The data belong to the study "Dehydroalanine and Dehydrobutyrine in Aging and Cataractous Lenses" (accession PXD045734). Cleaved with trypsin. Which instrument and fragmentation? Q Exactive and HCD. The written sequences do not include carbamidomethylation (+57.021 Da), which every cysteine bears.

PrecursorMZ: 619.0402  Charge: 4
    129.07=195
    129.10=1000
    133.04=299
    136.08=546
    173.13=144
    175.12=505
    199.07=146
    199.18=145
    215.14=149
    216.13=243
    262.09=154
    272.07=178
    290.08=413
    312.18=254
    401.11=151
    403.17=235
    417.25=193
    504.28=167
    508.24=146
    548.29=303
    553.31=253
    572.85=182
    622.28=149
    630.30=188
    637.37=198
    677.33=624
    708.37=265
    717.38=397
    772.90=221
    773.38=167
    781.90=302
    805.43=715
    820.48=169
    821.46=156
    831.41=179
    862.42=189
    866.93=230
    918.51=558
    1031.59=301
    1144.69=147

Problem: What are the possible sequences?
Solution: SKYENECECQ(deam)LLLKEMLER
Match probability: 0.99

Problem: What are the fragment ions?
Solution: 175.12 y1+ +R, 417.25 y3+ +LE, 548.29 y4+ +M, 677.33 y5+ +E, 805.43 y6+ +K, 918.51 y7+ +L, 1031.59 y8+ +L, 1144.69 y9+ +L, 572.85 y9++, 637.37 y10++ +Q(deam), 717.38 y11++ +C, 781.90 y12++ +E, 216.13 b2+ +SK, 508.24 b4+ +YE, 622.28 b5+ +N, 772.90 y12-H2O++, 773.38 y12-NH3++, 262.09 int(EC-CO), 272.07 int(EC-H2O), 290.08 int(EC), 403.17 int(CQ(deam)L), 133.04 imm. C(cam), 136.08 imm. Y

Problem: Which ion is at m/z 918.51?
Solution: That's y7+ at m/z 918.51, in other words the last 7 residues (LKEMLER), charge 1+.

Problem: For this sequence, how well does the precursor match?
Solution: Expected m/z 619.0406; deviation -0.7 ppm.

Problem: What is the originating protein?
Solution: Filensin (BFSP1, Q12934), residues 125 to 143.